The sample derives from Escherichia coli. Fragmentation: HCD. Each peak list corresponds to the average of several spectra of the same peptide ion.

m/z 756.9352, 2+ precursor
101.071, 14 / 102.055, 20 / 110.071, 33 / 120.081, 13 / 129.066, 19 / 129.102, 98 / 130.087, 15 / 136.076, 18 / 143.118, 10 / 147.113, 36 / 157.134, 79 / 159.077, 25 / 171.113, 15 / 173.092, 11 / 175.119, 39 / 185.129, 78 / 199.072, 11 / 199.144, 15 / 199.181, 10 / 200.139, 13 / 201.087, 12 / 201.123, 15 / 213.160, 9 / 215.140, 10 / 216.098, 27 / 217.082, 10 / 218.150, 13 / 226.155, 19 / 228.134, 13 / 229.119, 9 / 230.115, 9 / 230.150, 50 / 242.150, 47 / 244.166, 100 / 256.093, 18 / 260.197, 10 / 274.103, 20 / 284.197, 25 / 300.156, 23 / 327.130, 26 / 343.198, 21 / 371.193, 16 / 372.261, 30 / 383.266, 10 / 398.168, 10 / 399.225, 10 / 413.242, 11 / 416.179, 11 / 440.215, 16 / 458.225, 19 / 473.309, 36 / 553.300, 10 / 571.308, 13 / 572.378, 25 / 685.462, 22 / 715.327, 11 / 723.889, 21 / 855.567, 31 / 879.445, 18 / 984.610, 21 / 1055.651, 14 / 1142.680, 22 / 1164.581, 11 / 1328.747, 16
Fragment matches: 147.113: y(1), 244.166: y(2), 372.261: y(3), 473.309: y(4), 572.378: y(5), 685.462: y(6), 855.567: y(8), 984.610: y(9), 1055.651: y(10), 1142.680: y(11), 1328.747: y(13), 185.129: b(2), 242.150: b(3), 371.193: b(4), 458.225: b(5), 715.327: b(8), 129.102: y(1)-H2O, 130.087: y(1)-NH3, 226.155: y(2)-H2O, 440.215: b(5)-H2O, 157.134: a(2), 343.198: a(4), 101.071: AG-CO internal, 129.066: AG internal, 143.118: GL-CO internal, 159.077: SA internal, 171.113: GL internal, 173.092: AE-CO internal, 199.072: ES-H2O internal, 201.087: AE internal, 201.123: VT internal, 213.160: LV internal, 217.082: ES internal, 230.150: TK internal, 256.093: GES-H2O internal, 274.103: GES internal, 284.197: GLL internal, 300.156: EGL internal, 383.266: GLLV internal, 413.242: EGLL internal, 102.055: imm(E)
Match: IAGESAEGLLVTKPK [very strong]
Modifications: none | Formula: C67H117N17O22 | Theoretical neutral mass: 1511.8559 Da | Explained intensity: 75% | Backbone bonds with an ion: 13 of 14 | Protein match: Leu/Ile/Val-binding protein (livJ, P0AD96) | Residues the ladder does not order: I1-A2